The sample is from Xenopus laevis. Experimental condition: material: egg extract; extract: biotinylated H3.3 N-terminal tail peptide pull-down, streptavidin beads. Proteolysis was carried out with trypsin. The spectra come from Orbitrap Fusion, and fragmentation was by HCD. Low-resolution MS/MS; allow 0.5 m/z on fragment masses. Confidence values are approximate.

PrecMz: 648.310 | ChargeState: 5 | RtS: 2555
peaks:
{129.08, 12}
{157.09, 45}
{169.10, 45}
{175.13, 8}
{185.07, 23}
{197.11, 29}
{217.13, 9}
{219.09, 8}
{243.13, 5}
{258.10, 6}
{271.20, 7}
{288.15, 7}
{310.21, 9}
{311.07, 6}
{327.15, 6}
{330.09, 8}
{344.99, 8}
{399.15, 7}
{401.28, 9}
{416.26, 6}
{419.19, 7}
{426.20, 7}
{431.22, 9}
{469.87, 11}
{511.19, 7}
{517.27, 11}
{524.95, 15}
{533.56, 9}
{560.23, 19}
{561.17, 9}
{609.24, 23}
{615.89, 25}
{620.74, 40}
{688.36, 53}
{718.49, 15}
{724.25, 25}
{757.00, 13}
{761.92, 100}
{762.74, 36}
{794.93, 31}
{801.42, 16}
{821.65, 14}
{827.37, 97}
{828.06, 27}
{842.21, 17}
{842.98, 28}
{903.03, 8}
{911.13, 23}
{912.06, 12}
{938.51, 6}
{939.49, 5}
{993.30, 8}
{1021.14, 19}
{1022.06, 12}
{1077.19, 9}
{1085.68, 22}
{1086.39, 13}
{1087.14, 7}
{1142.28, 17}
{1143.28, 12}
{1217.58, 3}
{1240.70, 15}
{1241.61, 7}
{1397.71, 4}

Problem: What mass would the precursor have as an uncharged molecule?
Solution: That works out to 3236.514 Da: (m/z − 1.00728) × 5.

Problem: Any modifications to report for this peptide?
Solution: No, there is none to report.

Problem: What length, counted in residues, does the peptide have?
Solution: It has 30 residues.

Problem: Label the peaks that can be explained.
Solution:
761.92  y20^3
827.37  y22^3
688.36  y6
157.09  a2 or y1-18
794.93  y21^3
724.25  y19^3
911.13  y16^2
185.07  b2
1085.68  y19^2
560.23  y5
1021.14  y18^2
842.21  y15^2
1142.28  y20^2
801.42  y7
1086.39  b21^2
469.87  y8^2
431.22  y4
561.17  y5 isotope
401.28  y7^2
175.13  y1
903.03  y25^3
344.99  y6^2
288.15  a3
938.51  y8

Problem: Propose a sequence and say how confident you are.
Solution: AIMSEAGVPVIEGYHGDDQSDQHLKEQAGR
Reliability: 0.99

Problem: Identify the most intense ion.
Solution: The peak at m/z 761.92 is assigned to y20^3, which represents the last 20 residues (IEGYHGDDQSDQHLKEQAGR), charge 3+.

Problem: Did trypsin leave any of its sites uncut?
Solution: 1 altogether: after K25.